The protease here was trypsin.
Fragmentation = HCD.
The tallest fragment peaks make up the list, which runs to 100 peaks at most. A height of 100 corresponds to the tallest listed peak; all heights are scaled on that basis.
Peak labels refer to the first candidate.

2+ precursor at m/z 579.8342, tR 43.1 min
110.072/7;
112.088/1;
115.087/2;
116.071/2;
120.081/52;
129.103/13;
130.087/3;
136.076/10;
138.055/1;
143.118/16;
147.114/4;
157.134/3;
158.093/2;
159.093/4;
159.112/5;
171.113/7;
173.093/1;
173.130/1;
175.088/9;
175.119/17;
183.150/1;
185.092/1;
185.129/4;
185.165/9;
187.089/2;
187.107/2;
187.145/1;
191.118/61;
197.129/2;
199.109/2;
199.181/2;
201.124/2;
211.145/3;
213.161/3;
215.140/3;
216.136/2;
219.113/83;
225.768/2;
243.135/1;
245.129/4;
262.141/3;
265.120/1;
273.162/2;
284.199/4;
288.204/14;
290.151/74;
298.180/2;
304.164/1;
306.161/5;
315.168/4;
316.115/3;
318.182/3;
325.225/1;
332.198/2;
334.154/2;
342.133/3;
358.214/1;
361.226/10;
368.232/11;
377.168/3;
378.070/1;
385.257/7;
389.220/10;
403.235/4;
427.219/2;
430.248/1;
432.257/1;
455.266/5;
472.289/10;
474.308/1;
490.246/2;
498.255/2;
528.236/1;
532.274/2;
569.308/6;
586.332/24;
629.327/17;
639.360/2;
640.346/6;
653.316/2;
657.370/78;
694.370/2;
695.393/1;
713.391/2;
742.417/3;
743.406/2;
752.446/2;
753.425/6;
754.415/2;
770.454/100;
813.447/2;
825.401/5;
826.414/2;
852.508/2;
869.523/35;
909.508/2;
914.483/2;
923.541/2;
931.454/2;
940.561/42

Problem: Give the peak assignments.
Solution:
y1 175.119
y2 288.204
y3 385.257
y4 472.289
y5 586.332
y6 657.370
y7 770.454
y8 869.523
y9 940.561
b2 219.113
b3 290.151
b4 389.220
y1-NH3 158.093
y3-NH3 368.232
y4-NH3 455.266
y5-NH3 569.308
y6-H2O 639.360
y6-NH3 640.346
y7-H2O 752.446
y7-NH3 753.425
y9-NH3 923.541
a2 191.118
a4 361.226
internal AV-CO 143.118
internal IA-CO 157.134
internal AV 171.113
internal PL-CO 183.150
internal SP 185.092
internal IA 185.129
internal VI-CO 185.165
internal PL 211.145
internal VI 213.161
internal AVI 284.199
internal SPL 298.180
internal FAV 318.182
imm. R-NH3 112.088
imm. F 120.081

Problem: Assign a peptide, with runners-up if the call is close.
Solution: {"AFAVIANSPLR": "90%", "AFAVLANSPLR": "10%"}

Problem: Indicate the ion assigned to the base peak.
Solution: Ion y7 is the peak at m/z 770.454: the last 7 residues (IANSPLR), charge 1+.

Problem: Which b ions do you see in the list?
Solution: b2, b3 and b4.